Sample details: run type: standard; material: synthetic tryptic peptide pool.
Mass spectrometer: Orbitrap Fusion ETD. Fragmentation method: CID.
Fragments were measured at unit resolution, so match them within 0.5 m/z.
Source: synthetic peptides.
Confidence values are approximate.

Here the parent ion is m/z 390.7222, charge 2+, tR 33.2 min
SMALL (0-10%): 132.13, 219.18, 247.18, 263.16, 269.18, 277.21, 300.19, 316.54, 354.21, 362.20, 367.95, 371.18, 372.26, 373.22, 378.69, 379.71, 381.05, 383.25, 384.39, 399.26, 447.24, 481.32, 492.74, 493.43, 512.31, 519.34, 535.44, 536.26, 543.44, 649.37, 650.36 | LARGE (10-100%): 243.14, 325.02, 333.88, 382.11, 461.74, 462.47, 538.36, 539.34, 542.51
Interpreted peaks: 132.13: y_1, 269.18: y_2, 481.32: y_4, 538.36: y_5, 333.88: y_6^2+, 362.20: y_7^2+, 243.14: b_3, 300.19: b_4, 399.26: b_5, 512.31: b_6, 649.37: b_7, 371.18: a_5, 539.34: y_5 13C, 650.36: b_7 13C
Best hit: GGQGVLHL
Posterior probability: 99%
Modified residues: none | Elemental formula: C34H57N11O10 | Theoretical neutral mass: 779.4290 Da | Bond coverage: 7 of 7 | Precursor neutral mass: 779.430 Da | Cleavage: one end was not made by the enzyme